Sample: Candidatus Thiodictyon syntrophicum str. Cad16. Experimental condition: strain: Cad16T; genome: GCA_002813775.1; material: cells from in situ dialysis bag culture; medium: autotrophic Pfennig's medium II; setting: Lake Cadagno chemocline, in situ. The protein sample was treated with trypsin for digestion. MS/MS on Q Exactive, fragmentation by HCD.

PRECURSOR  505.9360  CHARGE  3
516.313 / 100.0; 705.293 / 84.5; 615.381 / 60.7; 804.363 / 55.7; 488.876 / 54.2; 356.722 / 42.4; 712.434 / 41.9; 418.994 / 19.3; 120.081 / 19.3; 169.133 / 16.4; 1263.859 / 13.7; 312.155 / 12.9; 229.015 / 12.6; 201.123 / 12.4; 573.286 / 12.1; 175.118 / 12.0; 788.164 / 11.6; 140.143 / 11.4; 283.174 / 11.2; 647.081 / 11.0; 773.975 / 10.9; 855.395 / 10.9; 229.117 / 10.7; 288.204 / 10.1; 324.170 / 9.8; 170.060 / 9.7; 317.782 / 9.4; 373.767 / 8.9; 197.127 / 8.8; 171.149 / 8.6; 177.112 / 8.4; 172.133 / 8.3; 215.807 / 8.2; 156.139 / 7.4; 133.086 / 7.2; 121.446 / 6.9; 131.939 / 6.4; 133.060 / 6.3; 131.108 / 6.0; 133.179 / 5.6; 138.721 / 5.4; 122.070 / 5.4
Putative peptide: DNFRGDVPVDIIR (near certain, 99%)
Mods: none; Chemical formula: C66H106N20O21; Calculated mass: 1514.7841 Da; Intensity explained: 61%; Bond coverage: 6 of 12; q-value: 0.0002; Protein: Tubulin-like protein (THSYN_00425, A0A2K8U1W8); Protein positions: 790-802; Observed mass: 1514.786 Da; Stretches of unproven order: D1-D6, D10-I11
Labelled peaks:
| m/z | ion |
|---|---|
| 175.118 | y1 |
| 288.204 | y2 |
| 516.313 | y4 |
| 615.381 | y5 |
| 712.434 | y6 |
| 356.722 | y6²⁺ |
| 705.293 | b6 |
| 804.363 | b7 |
| 169.133 | int(VP-CO) |
| 197.127 | int(VP) |
| 201.123 | int(DI-CO) |
| 229.117 | int(DI) |
| 312.155 | int(DVP) |
| 120.081 | imm F |